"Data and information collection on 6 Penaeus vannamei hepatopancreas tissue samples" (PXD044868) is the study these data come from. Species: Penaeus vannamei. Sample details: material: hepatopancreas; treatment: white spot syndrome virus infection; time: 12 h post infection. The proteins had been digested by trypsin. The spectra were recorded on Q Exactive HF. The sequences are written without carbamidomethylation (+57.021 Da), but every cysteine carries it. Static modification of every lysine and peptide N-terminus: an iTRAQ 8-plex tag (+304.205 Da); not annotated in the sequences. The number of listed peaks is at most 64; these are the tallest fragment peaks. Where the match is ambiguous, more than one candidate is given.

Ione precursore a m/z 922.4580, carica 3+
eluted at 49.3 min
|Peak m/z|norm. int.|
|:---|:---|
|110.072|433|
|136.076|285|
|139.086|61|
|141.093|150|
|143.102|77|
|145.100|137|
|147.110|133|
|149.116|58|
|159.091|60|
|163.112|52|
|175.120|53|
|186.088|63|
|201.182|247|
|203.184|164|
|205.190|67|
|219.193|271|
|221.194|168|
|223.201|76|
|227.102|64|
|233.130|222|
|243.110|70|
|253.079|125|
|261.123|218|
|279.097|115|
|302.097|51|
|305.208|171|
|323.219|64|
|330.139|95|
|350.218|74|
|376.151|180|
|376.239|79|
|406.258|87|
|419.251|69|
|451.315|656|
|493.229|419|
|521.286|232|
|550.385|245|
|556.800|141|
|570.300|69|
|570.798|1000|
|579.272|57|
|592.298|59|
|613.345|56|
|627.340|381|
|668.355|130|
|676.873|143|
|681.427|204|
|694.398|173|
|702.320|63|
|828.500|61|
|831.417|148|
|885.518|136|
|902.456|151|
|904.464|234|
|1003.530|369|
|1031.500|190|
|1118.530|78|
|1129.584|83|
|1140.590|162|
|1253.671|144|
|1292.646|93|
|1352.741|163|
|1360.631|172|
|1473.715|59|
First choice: TN[Deamidated]FYAESGGQIYDEGFMVK
Chance of being right: 99%
Mods: deamidation on N2
Calculated mass: 2764.3516 Da
Error: +0.2 ppm
Bonds covered: 15 of 18
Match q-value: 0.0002
Neutral mass: 2764.352 Da
Order not shown by the fragments: G8-Q10, D13-E14
Interpreted peaks: imm Y 136.076; int(GGQ) 243.110; int(DEG) 302.097; int(SGGQ) 330.139; b1 406.258; y1 451.315; b2 521.286; y2 550.385; b3 668.355; y3 681.427; y4 828.500; b4 831.417; y5 885.518; b5 902.456; b6 1031.500; b7 1118.530; y7 1129.584; y8 1292.646; b10 1360.631; b11 1473.715